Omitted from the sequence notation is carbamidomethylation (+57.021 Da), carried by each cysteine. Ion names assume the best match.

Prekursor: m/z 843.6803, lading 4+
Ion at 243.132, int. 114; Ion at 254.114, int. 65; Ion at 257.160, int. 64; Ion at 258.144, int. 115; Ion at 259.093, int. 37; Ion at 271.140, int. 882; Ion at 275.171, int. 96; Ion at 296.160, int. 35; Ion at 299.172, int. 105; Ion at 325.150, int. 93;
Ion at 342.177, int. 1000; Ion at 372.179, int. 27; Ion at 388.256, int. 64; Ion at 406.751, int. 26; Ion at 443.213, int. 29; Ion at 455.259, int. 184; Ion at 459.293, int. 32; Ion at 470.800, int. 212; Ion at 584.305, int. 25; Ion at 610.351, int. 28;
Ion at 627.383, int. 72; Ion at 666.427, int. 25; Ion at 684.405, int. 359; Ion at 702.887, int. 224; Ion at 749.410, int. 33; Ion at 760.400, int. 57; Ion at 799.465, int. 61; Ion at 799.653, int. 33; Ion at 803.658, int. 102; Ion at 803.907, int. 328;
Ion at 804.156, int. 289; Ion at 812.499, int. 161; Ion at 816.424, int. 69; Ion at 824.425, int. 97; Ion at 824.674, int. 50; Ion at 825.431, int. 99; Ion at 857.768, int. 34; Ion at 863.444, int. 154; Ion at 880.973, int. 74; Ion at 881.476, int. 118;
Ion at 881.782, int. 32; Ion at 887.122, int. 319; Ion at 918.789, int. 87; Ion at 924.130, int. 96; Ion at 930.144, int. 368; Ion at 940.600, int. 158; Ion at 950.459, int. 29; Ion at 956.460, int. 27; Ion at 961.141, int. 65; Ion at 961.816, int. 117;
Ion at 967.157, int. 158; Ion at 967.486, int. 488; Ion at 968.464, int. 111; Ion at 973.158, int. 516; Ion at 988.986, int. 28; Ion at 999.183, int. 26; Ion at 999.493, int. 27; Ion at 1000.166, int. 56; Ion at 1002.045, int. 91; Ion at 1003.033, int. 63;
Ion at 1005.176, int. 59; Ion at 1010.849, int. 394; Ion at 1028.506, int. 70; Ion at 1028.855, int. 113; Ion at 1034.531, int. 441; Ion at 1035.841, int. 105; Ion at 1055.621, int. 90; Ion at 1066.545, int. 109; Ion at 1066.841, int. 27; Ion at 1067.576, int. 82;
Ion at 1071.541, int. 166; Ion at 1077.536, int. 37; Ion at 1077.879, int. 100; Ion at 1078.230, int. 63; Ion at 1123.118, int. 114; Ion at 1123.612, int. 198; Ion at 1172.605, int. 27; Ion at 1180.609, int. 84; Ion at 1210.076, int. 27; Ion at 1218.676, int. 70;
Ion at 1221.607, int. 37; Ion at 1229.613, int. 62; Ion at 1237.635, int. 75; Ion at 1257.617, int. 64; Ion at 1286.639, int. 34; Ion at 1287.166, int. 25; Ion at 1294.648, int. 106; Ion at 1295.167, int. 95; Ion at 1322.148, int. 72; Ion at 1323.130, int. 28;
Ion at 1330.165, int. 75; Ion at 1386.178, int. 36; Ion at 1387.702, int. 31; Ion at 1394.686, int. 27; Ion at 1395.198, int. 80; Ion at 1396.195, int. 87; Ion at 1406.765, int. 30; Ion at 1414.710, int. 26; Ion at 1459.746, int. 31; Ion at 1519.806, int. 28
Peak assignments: 275.171 y2, 388.256 y3, 459.293 y4, 627.383 y6, 684.405 y7, 812.499 y8, 406.751 y8++, 940.600 y9, 470.800 y9++, 1055.621 y10, 1218.676 y11, 702.887 y12++, 1519.806 y13, 760.400 y13++, 824.425 y14++, 880.973 y15++, 1002.045 y17++, 1066.545 y18++, 1123.118 y19++, 1180.609 y20++, 1237.635 y21++, 825.431 y21+++, 1294.648 y22++, 863.444 y22+++, 1330.165 y23++, 887.122 y23+++, 1394.686 y24++, 930.144 y24+++, 973.158 y25+++, 1010.849 y26+++, 1034.531 y27+++, 271.140 b2, 342.177 b3, 455.259 b4, 584.305 b5, 257.160 y2-H2O, 258.144 y2-NH3, 610.351 y6-NH3, 1386.178 y24-NH3++, 254.114 b2-NH3, 325.150 b3-NH3, 243.132 int. LE, 259.093 int. EE, 372.179 int. LEE, 443.213 int. ALEE, 881.476 y15++ isotope, 1123.612 y19++ isotope, 1395.198 y24++ isotope
Top hit: (+43.01)-VQALEEANNDLENKIQDWYDKKGPAAIQK, probability 99%
Modifications: carbamylation on the N-terminus | Theoretical neutral mass: 3370.6793 Da | Mass error: +3.8 ppm | Protein: Keratin, type I cytoskeletal 9 (KRT9, P35527) | Residues: 171-199 | Species: Homo sapiens | Neutral mass: 3370.692 Da | Order not fixed by the main ion series: V1-Q2, N13-K14, P24-A25, Q28-K29

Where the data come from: The sample analysed here came from Homo sapiens. Protease used: trypsin. How were the ions fragmented? By HCD.